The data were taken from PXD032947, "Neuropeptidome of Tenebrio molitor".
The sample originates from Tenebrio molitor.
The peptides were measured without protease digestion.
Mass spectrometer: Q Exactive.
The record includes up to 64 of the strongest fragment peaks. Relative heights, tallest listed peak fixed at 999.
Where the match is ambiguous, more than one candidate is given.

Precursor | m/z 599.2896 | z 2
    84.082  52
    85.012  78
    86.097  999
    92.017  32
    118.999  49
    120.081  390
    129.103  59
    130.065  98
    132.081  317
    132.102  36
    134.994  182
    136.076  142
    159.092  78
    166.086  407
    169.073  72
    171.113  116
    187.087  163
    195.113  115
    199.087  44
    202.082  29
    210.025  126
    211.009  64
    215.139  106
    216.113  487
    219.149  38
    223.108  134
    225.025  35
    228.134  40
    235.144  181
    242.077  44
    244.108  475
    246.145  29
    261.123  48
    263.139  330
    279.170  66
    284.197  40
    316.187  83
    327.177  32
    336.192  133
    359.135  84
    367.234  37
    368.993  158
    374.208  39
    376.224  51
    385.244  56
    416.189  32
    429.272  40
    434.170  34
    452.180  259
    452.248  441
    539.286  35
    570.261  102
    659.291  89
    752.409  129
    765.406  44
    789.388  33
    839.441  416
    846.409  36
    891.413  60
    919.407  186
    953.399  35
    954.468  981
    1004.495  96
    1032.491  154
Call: GWDSGRPYLF
Confidence: 0.99
Modified residues: none | Monoisotopic mass: 1196.5615 Da | Share of listed intensity explained: 56% | Protein: Proteasome subunit alpha type-2 (GEV33_010382, A0A8J6LAT1) | Location: 308-317 | Neutral mass: 1196.565 Da | Order not shown by the fragments: G1-W2, G5-R6, P7-Y8
Fragment annotation:
    84.082  52 unknown
    85.012  78 unknown
    86.097  999 L/I immonium
    92.017  32 unknown
    118.999  49 unknown
    120.081  390 F immonium
    129.103  59 unknown
    130.065  98 unknown
    132.081  317 unknown
    132.102  36 unknown
    134.994  182 unknown
    136.076  142 Y immonium
    159.092  78 W immonium
    166.086  407 y_1
    169.073  72 unknown
    171.113  116 unknown
    187.087  163 unknown
    195.113  115 unknown
    199.087  44 unknown
    202.082  29 unknown
    210.025  126 unknown
    211.009  64 unknown
    215.139  106 unknown
    216.113  487 a_2
    219.149  38 unknown
    223.108  134 unknown
    225.025  35 unknown
    228.134  40 unknown
    235.144  181 unknown
    242.077  44 unknown
    244.108  475 b_2
    246.145  29 unknown
    261.123  48 int PY
    263.139  330 unknown
    279.170  66 y_2
    284.197  40 unknown
    316.187  83 unknown
    327.177  32 unknown
    336.192  133 unknown
    359.135  84 b_3
    367.234  37 unknown
    368.993  158 unknown
    374.208  39 int PYL
    376.224  51 unknown
    385.244  56 unknown
    416.189  32 int DSGR
    429.272  40 unknown
    434.170  34 unknown
    452.180  259 unknown
    452.248  441 unknown
    539.286  35 y_4
    570.261  102 unknown
    659.291  89 b_6
    752.409  129 y_6
    765.406  44 unknown
    789.388  33 unknown
    839.441  416 y_7
    846.409  36 unknown
    891.413  60 a_8
    919.407  186 b_8
    953.399  35 unknown
    954.468  981 y_8
    1004.495  96 a_9
    1032.491  154 b_9